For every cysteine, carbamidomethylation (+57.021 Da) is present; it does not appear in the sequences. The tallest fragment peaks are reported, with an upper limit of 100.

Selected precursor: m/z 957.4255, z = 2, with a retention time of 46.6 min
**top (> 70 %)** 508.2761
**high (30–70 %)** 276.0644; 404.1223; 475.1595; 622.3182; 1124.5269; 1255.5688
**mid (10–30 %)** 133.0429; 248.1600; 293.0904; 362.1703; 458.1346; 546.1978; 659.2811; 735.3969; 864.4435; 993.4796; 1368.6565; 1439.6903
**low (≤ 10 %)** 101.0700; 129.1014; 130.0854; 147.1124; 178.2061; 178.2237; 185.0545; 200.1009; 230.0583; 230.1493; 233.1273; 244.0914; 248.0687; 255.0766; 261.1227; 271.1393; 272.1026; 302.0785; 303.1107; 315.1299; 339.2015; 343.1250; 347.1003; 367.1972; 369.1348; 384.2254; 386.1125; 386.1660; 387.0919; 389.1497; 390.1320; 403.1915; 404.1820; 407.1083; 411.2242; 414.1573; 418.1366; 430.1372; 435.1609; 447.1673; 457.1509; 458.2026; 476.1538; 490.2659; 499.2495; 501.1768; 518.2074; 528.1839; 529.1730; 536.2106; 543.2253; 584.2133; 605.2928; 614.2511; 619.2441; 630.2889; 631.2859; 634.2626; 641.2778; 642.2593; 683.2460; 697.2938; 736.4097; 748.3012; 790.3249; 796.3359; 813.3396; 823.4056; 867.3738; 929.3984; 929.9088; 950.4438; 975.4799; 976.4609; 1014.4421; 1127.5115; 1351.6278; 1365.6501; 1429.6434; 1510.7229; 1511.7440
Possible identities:
* CDQAALMMEELNPYTK (99%)
Mods: only the fixed ones; Formula: C80H128N20O28S3; Calculated monoisotopic mass: 1912.8369 Da; Explained intensity: 79%; Bond coverage: 14 of 15; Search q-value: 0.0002; Order taken from the database: C1-D2
Fragment ions: 101.0700 -> immonium Q, 129.1014 -> y1-18, 130.0854 -> y1-17, 133.0429 -> a1, 147.1124 -> y1, 200.1009 -> int(QA), 230.1493 -> y2-18, 233.1273 -> int(PY-28), 244.0914 -> int(DQ), 248.0687 -> a2, 248.1600 -> y2, 261.1227 -> int(PY), 271.1393 -> int(QAA), 276.0644 -> b2, 315.1299 -> int(DQA), 362.1703 -> int(PYT), 384.2254 -> int(QAAL), 386.1125 -> b3-18, 386.1660 -> int(DQAA), 387.0919 -> b3-17, 390.1320 -> int(MEE), 404.1223 -> b3, 411.2242 -> y3, 447.1673 -> a4, 457.1509 -> b4-18, 458.1346 -> b4-17, 475.1595 -> b4, 490.2659 -> y4-18, 508.2761 -> y4, 518.2074 -> a5, 528.1839 -> b5-18, 529.1730 -> b5-17, 546.1978 -> b5, 605.2928 -> y5-17, 622.3182 -> y5, 631.2859 -> a6, 642.2593 -> b6-17, 659.2811 -> b6, 735.3969 -> y6, 736.4097 -> y6 isotope, 790.3249 -> b7, 864.4435 -> y7, 975.4799 -> y8-18, 976.4609 -> y8-17, 993.4796 -> y8, 1124.5269 -> y9, 1255.5688 -> y10, 1351.6278 -> y11-17, 1368.6565 -> y11, 1439.6903 -> y12, 1510.7229 -> y13, 1511.7440 -> y13 isotope

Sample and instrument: Sample conditions: run type: standard; material: synthetic tryptic peptide pool. Fragmentation was carried out by HCD, with Orbitrap Fusion ETD as the instrument. These are synthetic peptides, not a digest.